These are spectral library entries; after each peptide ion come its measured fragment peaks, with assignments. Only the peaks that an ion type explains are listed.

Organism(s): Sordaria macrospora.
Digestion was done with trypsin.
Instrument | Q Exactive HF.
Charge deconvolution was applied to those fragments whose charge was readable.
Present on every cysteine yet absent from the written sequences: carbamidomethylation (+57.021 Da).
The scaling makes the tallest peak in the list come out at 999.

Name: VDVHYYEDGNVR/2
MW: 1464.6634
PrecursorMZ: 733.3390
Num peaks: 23
110.072 481 imm H
136.076 34 imm Y
175.120 151 y1
187.108 34 a2
209.140 63 internal VH-CO
215.103 75 b2
237.135 242 internal VH
273.135 89 internal HY-CO
301.130 165 internal HY
352.163 58 internal DVH
400.198 90 internal VHY
423.236 211 a4
445.253 371 y4
451.231 268 b4
560.280 126 y5
586.296 63 a5
614.295 128 b5
689.324 169 y6
852.387 681 y7
1015.451 999 y8
1134.494 41 y9-H2O
1152.509 746 y9
1251.578 240 y10
P(correct): 0.99

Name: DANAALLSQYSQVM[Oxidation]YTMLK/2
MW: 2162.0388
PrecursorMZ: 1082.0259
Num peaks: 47
186.088 189 internal AN
187.072 101 b2
216.099 78 internal SQ
256.166 95 internal AAL
257.125 257 internal ANA
260.197 192 y2
301.115 455 b3
328.163 93 internal ANAA
355.124 81 b4-NH3
370.212 111 internal NAAL
372.152 746 b4
391.238 211 y3
415.194 122 a5
425.176 90 b5-H2O
426.163 484 b5-NH3
443.189 973 b5
492.289 304 y4
528.279 94 a6
539.247 553 b6-NH3
556.274 797 b6
652.332 300 b7-NH3
655.351 299 y5
669.359 267 b7
738.385 367 b8-H2O
756.392 95 b8
802.386 421 y6
837.455 141 y7-CH4SO
901.454 247 y7
1029.508 186 y8
1047.517 113 b10
1052.547 380 y9-CH4SO
1116.544 582 y9
1215.611 418 y10-CH4SO
1279.610 551 y10
1343.664 205 b13-H2O
1390.639 137 y11-NH3
1407.665 274 y11
1430.700 834 y12-CH4SO
1476.681 130 y12-H2O
1494.697 999 y12
1543.785 466 y13-CH4SO
1607.783 553 y13
1656.870 229 y14-CH4SO
1720.870 152 y14
1727.903 99 y15-CH4SO
1976.974 440 y17
2163.060 645 prec
P(correct): 0.99

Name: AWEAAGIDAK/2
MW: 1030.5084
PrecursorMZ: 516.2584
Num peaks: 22
84.045 134 imm E-H2O
84.082 148 imm K-NH3
86.097 831 imm L/I
102.056 127 imm E
129.103 423 y1-H2O
130.087 109 y1-NH3
147.113 359 y1
159.092 163 imm W
200.103 80 internal AAG
201.124 120 y2-NH3
218.150 379 y2
230.130 828 a2
258.124 999 b2
286.141 118 internal GID
333.177 351 y3
357.177 148 internal AGID
387.167 107 b3
503.282 312 y5
574.319 295 y6
645.358 571 y7
756.390 153 y8-H2O
774.403 604 y8
P(correct): 0.90

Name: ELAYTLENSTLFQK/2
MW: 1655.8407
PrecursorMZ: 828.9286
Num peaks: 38
120.081 105 imm F
129.103 114 y1-H2O
130.087 98 y1-NH3
136.076 760 imm Y
147.113 149 y1
207.113 171 internal AY-CO
215.139 999 a2
225.124 171 b2-H2O
235.108 118 internal AY
237.124 61 internal YT-CO
243.134 782 b2
247.108 110 internal YT-H2O
257.162 121 y2-H2O
258.145 206 y2-NH3
265.119 148 internal YT
275.171 193 y2
276.135 105 internal FQ
296.162 299 b3-H2O
314.171 540 b3
318.146 194 internal AYT-H2O
336.156 133 internal AYT
344.183 78 internal TLE
422.241 556 y3
449.241 111 a4
459.225 73 b4-H2O
477.235 63 b4
535.327 221 y4
560.273 238 b5-H2O
578.285 69 b5
636.375 174 y5
723.405 239 y6
837.450 443 y7
966.490 752 y8
1079.575 604 y9
1163.599 97 y10-NH3
1180.622 831 y10
1343.685 400 y11
1414.724 245 y12
P(correct): 0.99

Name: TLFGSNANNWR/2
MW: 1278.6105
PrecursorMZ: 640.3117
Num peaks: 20
120.081 388 imm F
158.094 30 y1-NH3
159.092 55 imm W
175.120 166 y1
187.145 999 a2
197.129 79 b2-H2O
205.098 87 internal FG
215.140 399 b2
274.121 29 internal FGS-H2O
292.131 62 internal FGS
361.197 69 y2
475.244 40 y3
589.287 118 y4
660.325 142 y5
774.363 130 y6
861.393 170 y7
901.395 41 y8-NH3
918.420 507 y8
1048.455 49 y9-NH3
1065.488 599 y9
P(correct): 0.99